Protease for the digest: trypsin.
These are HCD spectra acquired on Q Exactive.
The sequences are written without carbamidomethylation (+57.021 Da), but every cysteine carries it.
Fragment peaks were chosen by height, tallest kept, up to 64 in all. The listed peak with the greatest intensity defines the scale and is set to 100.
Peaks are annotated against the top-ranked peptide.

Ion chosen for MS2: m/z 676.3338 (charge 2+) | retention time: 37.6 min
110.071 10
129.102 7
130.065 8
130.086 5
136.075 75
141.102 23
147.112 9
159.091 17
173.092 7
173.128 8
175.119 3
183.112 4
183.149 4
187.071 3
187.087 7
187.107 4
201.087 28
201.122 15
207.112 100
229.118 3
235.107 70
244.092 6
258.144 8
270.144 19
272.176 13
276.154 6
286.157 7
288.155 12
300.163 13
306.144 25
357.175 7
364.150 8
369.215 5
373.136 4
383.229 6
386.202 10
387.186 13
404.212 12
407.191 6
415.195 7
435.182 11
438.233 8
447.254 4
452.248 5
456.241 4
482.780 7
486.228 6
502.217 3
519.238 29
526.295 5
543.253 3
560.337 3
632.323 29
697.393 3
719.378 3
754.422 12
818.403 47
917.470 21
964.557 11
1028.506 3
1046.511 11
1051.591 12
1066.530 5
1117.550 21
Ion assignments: y1 = 147.112, y2 = 276.154, y3 = 404.212, y4 = 519.238, y5 = 632.323, y6 = 818.403, y7 = 917.470, y8 = 1046.511, y9 = 1117.550, b2 = 235.107, b3 = 306.144, b4 = 435.182, y1-H2O = 129.102, y1-NH3 = 130.086, y2-H2O = 258.144, y3-H2O = 386.202, y3-NH3 = 387.186, y4-NH3 = 502.217, y8-H2O = 1028.506, a2 = 207.112, a4 = 407.191, int AE-CO = 173.092, int AE = 201.087, int EV-CO = 201.122, int EV = 229.118, int DQ = 244.092, int VW = 286.157, int LDQ = 357.175, int YAE = 364.150, int DQE = 373.136, int EVW = 415.195, int WLDQ = 543.253, Y immonium = 136.075, W immonium = 159.091
ID: AYAEVWLDQEK - near certain, 99%
Calculated mass: 1350.6456 Da | Backbone bonds with an ion: 9 of 10 | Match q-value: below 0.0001 | Order not shown by the fragments: A1-Y2